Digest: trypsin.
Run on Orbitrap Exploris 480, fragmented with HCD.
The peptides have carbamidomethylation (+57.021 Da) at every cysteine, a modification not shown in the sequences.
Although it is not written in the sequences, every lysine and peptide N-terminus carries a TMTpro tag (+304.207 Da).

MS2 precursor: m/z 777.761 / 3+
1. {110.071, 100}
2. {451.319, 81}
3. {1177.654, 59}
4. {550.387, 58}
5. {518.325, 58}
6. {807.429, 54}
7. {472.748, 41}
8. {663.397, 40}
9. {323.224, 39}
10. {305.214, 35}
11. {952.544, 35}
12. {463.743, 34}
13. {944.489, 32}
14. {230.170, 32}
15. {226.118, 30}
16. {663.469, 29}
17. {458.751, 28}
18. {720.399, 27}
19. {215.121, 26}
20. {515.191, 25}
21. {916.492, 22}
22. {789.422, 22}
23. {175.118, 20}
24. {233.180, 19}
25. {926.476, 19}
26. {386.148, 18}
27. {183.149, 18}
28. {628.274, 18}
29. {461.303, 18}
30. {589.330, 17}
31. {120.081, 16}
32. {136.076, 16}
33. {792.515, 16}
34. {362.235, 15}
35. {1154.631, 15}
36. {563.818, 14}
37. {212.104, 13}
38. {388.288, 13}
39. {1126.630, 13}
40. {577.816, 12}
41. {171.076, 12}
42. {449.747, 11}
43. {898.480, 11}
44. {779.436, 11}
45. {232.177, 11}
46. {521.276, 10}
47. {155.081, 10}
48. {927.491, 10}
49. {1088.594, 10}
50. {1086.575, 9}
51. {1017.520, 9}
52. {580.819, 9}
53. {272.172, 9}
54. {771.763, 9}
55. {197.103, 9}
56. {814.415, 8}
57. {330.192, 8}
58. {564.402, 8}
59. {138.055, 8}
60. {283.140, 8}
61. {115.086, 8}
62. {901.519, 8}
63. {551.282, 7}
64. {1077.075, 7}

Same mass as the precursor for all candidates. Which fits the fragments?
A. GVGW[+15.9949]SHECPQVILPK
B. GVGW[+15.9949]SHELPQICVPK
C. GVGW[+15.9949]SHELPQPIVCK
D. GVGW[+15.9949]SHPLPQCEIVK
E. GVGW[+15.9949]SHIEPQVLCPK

Option D: GVGW[+15.9949]SHPLPQCEIVK. For the b and y ions, the match counts are 8 for A, 8 for B, 8 for C, 17 for D and 8 for E.

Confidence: 0.90
Ions assigned: [(110.07, "H immonium"), (226.12, "internal-PQ"), (305.21, "cleaved tag"), (362.24, "b1"), (386.15, "internal-PQC"), (451.32, "y1"), (461.30, "b2"), (463.74, "b6-H2O++"), (472.75, "b6++"), (515.19, "internal-PQCE"), (518.33, "b3"), (521.28, "b7++"), (550.39, "y2"), (577.82, "b8++"), (580.82, "y7-NH3++"), (589.33, "y7++"), (628.27, "internal-PQCEI"), (663.47, "y3"), (720.40, "b4"), (771.76, "precursor-H2O+++"), (779.44, "a5"), (789.42, "b5-H2O"), (792.52, "y4"), (807.43, "b5"), (898.48, "y12-H2O++"), (916.49, "a6"), (926.48, "b6-H2O"), (944.49, "b6"), (952.54, "y5"), (1126.63, "a8"), (1154.63, "b8"), (1177.65, "y7")]